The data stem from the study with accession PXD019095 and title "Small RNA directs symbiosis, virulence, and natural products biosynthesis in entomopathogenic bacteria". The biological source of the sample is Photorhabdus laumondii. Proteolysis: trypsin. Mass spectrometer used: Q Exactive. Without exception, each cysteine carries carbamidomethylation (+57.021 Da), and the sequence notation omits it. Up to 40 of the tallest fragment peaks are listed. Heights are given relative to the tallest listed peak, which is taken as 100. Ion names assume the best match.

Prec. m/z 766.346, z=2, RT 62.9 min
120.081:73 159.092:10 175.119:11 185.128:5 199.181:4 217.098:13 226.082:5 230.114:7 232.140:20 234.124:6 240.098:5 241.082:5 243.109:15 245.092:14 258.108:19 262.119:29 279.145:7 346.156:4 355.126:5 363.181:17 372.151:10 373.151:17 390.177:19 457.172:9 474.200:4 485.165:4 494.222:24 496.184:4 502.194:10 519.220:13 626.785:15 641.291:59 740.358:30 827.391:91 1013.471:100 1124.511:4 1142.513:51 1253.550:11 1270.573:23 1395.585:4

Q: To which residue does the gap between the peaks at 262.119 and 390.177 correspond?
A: Gap of 128.058 observed, consistent with residue mass 128.059 for glutamine (Q).

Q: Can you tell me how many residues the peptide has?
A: The peptide has 12 residues.

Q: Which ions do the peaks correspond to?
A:
175.119 → y1
232.140 → y2
363.181 → y3
494.222 → y4
641.291 → y5
740.358 → y6
827.391 → y7
1013.471 → y8
1142.513 → y9
1270.573 → y10
262.119 → b2
390.177 → b3
519.220 → b4
346.156 → y3-NH3
1124.511 → y9-H2O
1253.550 → y10-NH3
626.785 → y10-H2O++
245.092 → b2-NH3
373.151 → b3-NH3
502.194 → b4-NH3
234.124 → a2
230.114 → int(QE-CO)
240.098 → int(QE-H2O)
243.109 → int(NQ)
258.108 → int(QE)
372.151 → int(NQE)
120.081 → immonium F
159.092 → immonium W

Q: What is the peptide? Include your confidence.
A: FNQEWSVFMMGR
Match confidence: 99%